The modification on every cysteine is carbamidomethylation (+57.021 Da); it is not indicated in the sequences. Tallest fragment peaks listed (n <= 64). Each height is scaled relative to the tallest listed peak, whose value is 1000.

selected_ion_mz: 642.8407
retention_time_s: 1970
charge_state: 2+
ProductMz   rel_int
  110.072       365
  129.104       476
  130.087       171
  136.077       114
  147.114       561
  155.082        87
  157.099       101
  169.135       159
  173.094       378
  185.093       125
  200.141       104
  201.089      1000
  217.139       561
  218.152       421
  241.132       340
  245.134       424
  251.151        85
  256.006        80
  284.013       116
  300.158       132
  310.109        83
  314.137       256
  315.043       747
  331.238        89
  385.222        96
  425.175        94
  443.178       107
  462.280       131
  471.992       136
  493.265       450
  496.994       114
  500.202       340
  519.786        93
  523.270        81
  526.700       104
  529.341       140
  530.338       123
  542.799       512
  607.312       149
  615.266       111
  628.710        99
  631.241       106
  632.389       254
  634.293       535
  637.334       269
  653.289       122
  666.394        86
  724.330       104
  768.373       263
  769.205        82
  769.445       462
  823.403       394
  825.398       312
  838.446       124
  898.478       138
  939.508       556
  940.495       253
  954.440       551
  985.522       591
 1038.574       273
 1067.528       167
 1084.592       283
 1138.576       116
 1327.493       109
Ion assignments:
147.114	y1
218.152	y2
331.238	y3
462.280	y4
632.389	y6
769.445	y7
385.222	y7++
898.478	y8
985.522	y9
493.265	y9++
1084.592	y10
542.799	y10++
607.312	y11++
201.089	b2
300.158	b3
653.289	b6
724.330	b7
823.403	b8
954.440	b9
1067.528	b10
1138.576	b11
129.104	y1-H2O
130.087	y1-NH3
200.141	y2-H2O
173.094	a2
217.139	ML-CO internal
245.134	ML internal
110.072	H immonium
Top hit: AEVSEHAVMLAK (99%)
Molecular formula: C55H93N15O18S
Error: +9.7 ppm
Intensity explained: 57%
Protein match: HEAT repeat-containing protein 5A (HEATR5A, Q86XA9)
Protein positions: 1097-1108
Precursor neutral mass: 1283.667 Da

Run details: Taxonomy: Homo sapiens. Fragmentation was carried out by HCD.